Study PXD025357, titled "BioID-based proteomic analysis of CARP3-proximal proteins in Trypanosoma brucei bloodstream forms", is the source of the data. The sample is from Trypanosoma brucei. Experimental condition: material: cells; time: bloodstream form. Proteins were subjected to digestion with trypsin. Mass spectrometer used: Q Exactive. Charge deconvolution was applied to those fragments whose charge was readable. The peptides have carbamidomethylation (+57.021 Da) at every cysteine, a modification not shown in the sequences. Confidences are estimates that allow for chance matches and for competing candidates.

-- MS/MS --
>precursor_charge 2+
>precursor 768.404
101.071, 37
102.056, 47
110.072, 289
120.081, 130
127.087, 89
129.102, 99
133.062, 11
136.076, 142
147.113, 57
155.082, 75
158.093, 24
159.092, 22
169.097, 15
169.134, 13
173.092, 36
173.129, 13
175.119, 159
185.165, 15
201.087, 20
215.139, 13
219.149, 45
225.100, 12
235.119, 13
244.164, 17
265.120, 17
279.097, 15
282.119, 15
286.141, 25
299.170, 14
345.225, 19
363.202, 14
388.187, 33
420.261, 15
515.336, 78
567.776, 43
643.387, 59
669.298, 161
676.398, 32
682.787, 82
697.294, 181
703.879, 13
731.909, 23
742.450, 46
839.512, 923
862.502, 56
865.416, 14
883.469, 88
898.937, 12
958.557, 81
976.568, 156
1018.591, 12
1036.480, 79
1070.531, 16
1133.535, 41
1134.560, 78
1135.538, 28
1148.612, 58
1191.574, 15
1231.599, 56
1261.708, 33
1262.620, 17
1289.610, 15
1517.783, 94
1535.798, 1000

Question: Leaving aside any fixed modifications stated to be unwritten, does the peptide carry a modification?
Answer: Yes. Modification(s): cyclisation to pyroglutamate on the N-terminus.

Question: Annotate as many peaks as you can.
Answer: 175.119 y1 | 345.225 y3 | 515.336 y5 | 643.387 y6 | 742.450 y7 | 839.512 y8 | 420.261 y8^2 | 976.568 y9 | 1148.612 y11 | 1261.708 y12 | 388.187 b3 | 697.294 b6 | 1191.574 b11 | 1262.620 b12 | 158.093 y1-NH3 | 703.879 y13-H2O^2 | 669.298 a6 | 1535.798 precursor | 235.119 internal-HP | 286.141 internal-IGD | 299.170 internal-QGL | 101.071 imm Q | 110.072 imm H | 136.076 imm Y

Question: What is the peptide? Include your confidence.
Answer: [Gln->pyro-Glu]-QYIGDHPVQGLAVR
Chance of being right: 0.99

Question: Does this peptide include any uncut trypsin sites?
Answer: No missed sites.

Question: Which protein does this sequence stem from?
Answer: NLE domain-containing protein (Tb04.30O21.70, Q583H9), residues 311 to 324.